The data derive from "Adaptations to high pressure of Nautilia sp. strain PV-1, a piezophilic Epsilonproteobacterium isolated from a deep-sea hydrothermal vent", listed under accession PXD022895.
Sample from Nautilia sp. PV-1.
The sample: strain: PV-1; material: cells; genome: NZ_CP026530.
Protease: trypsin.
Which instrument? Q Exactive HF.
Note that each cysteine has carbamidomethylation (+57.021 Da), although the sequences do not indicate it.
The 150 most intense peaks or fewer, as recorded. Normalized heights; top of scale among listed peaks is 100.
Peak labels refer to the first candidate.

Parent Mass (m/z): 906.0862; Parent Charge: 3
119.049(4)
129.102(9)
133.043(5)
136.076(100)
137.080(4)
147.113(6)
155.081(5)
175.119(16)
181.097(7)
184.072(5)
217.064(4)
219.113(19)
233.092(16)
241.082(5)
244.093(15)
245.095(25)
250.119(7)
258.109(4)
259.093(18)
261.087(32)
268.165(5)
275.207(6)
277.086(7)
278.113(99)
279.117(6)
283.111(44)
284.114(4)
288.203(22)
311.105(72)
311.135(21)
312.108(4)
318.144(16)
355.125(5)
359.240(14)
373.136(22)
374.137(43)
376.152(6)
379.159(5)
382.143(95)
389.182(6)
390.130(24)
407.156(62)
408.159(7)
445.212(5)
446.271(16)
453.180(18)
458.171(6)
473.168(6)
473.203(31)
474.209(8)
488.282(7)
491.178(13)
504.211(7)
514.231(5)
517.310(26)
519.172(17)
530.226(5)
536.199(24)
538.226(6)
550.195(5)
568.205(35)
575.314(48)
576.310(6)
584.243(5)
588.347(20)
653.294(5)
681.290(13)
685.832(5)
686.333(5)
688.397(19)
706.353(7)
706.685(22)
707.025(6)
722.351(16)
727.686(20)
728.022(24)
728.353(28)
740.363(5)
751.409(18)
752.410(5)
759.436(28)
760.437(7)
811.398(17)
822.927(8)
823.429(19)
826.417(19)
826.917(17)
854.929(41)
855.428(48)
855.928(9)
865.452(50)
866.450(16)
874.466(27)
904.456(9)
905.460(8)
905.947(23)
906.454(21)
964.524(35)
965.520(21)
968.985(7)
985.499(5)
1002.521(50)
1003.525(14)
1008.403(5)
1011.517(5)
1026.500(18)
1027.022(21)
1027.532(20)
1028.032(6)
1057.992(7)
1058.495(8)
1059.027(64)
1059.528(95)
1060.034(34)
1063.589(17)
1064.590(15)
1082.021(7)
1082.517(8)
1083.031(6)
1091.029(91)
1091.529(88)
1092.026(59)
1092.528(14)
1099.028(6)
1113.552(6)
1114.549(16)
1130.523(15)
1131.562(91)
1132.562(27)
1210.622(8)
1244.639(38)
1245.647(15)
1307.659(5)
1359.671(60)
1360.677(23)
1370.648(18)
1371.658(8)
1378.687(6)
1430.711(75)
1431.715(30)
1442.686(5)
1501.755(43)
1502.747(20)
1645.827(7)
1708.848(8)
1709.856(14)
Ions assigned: 147.113 is y1 | 275.207 is y2 | 446.271 is y4 | 517.310 is y5 | 588.347 is y6 | 751.409 is y7 | 865.452 is y8 | 964.524 is y9 | 1063.589 is y10 | 1210.622 is y11 | 1370.648 is y12 | 685.832 is y12(2+) | 826.417 is y15(2+) | 1708.848 is y16 | 854.929 is y16(2+) | 904.456 is y17(2+) | 968.985 is y18(2+) | 1091.029 is y20(2+) | 278.113 is b2 | 407.156 is b3 | 536.199 is b4 | 1008.403 is b8 | 129.102 is y1-H2O | 822.927 is y16-CH4SO(2+) | 1059.027 is y20-CH4SO(2+) | 1082.021 is y20-H2O(2+) | 261.087 is b2-NH3 | 390.130 is b3-NH3 | 519.172 is b4-NH3 | 250.119 is a2 | 379.159 is a3 | 268.165 is internal-GPL | 355.125 is internal-NEE-H2O | 373.136 is internal-NEE | 374.137 is internal-EPM(+15.99) | 376.152 is internal-M(+15.99)EV | 473.203 is internal-PM(+15.99)EV | 530.226 is internal-PM(+15.99)EVG | 133.043 is imm C(cam) | 136.076 is imm Y | 137.080 is imm Y+i | 279.117 is b2+i | 408.159 is b3+i | 474.209 is internal-PM(+15.99)EV+i | 686.333 is y12(2+)+i | 752.410 is y7+i | 826.917 is y15(2+)+i | 855.428 is y16(2+)+i | 855.928 is y16(2+)+2i | 866.450 is y8+i | 965.520 is y9+i | 1059.528 is y20-CH4SO(2+)+i | 1060.034 is y20-CH4SO(2+)+2i | 1064.590 is y10+i | 1082.517 is y20-H2O(2+)+i | 1091.529 is y20(2+)+i | 1092.026 is y20(2+)+2i | 1092.528 is y20(2+)+3i | 1371.658 is y12+i | 1709.856 is y16+i
Leading candidate: YNEEPM(+15.99)EVGPLACM(+15.99)VVNYAAGNKK 99%
Modifications: oxidation on M6 and oxidation on M14 | Theoretical neutral mass: 2715.2343 Da | Mass error: +0.9 ppm | Matched intensity: 48% | Backbone bonds with an ion: 18 of 23 | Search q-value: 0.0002 | Measured neutral mass: 2715.237 Da | Order not shown by the fragments: Y1-N2, P5-M6, P10-A12, G21-N22